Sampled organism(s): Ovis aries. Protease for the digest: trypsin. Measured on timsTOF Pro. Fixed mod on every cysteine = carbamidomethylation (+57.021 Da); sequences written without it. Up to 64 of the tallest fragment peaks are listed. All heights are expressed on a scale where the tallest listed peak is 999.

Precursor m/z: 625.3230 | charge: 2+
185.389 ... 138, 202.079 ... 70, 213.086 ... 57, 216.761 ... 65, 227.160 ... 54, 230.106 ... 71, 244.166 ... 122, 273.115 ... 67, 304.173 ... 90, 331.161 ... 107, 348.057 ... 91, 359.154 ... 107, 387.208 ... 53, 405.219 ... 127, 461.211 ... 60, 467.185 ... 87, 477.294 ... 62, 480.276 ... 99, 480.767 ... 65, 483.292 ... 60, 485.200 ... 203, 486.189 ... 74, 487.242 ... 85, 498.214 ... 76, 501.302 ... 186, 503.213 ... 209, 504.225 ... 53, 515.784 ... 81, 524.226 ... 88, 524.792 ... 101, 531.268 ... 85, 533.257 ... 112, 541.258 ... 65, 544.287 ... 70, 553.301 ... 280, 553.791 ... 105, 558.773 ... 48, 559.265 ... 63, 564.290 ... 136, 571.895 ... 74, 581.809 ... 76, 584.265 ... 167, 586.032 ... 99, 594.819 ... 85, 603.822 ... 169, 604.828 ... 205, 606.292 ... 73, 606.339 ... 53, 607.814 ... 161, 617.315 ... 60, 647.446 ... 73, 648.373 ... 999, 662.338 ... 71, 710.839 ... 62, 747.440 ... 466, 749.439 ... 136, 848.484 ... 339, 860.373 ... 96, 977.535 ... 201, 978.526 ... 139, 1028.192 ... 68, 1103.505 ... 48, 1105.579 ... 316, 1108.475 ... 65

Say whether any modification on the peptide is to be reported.
Yes, as follows: carbamylation on the N-terminus.

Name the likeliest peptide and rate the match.
* [+43.0058]-TGAETVFEKPK 0.85
* something unlisted 0.15

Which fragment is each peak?
b2 at 202.079 | y2 at 244.166 | b3 at 273.115 | internal GAET at 359.154 | y4-18 at 483.292 | b5-18 at 485.200 | y4 at 501.302 | b5 at 503.213 | y9-18^2 at 515.784 | y9^2 at 524.792 | y10-18^2 at 544.287 | y10^2 at 553.301 | b6-18 at 584.265 | y5 at 648.373 | y6 at 747.440 | y7 at 848.484 | b8-18 at 860.373 | y8 at 977.535 | y10 at 1105.579

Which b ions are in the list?
b2, b3 and b5.

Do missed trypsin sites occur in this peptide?
Count: 0.

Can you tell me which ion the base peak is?
Ion: y5. m/z: 648.373. Corresponds to the last 5 residues (FEKPK), charge 1+.

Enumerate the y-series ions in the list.
y2, y4, y5, y6, y7, y8, y9 and y10.